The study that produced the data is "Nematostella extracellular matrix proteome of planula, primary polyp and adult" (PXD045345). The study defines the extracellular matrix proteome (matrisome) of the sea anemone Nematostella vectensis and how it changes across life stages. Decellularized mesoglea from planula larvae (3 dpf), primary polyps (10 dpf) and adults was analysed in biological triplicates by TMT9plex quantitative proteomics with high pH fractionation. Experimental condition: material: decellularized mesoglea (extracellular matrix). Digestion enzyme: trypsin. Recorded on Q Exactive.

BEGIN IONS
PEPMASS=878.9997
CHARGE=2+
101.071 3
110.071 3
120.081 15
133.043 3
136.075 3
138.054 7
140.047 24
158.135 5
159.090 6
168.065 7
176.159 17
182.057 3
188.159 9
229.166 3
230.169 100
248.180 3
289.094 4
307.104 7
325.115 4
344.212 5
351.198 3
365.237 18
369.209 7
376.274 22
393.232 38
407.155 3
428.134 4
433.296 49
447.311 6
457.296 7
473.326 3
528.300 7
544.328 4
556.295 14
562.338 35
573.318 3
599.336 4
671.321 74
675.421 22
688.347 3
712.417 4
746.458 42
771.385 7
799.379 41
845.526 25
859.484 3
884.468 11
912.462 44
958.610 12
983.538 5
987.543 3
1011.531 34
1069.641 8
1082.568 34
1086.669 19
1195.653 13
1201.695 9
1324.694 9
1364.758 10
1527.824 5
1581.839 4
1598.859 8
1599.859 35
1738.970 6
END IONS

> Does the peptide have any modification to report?
Yes, it carries a TMT 6/10/11-plex tag on the N-terminus and a TMT 6/10/11-plex tag on K11.

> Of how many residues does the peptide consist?
Length: 11 residues.

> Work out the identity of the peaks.
101.07 imm(Q); 136.08 imm(Y); 230.17 intact tag; 365.24 a1; 376.27 y1; 393.23 b1; 407.16 int(YDQ); 433.30 y2; 528.30 a2; 544.33 y3-H2O; 556.30 b2; 562.34 y3; 671.32 b3; 675.42 y4; 746.46 y5; 771.39 a4; 799.38 b4; 845.53 y6; 884.47 a5; 912.46 b5; 958.61 y7; 983.54 a6; 1011.53 b6; 1069.64 y8-NH3; 1082.57 b7; 1086.67 y8; 1195.65 b8; 1201.70 y9; 1324.69 b9; 1364.76 y10

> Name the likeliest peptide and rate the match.
[TMT6plex]-YYDQLVAIEGK[TMT6plex]
Estimated confidence: very high, 99%

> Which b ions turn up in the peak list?
b1, b2, b3, b4, b5, b6, b7, b8 and b9.

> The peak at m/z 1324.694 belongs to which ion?
Identity of m/z 1324.694: b9 - the first 9 residues (YYDQLVAIE), charge 1+.

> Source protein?
BRO1 domain-containing protein (NEMVEDRAFT_v1g181204, A7RRP2), residues 69 to 79.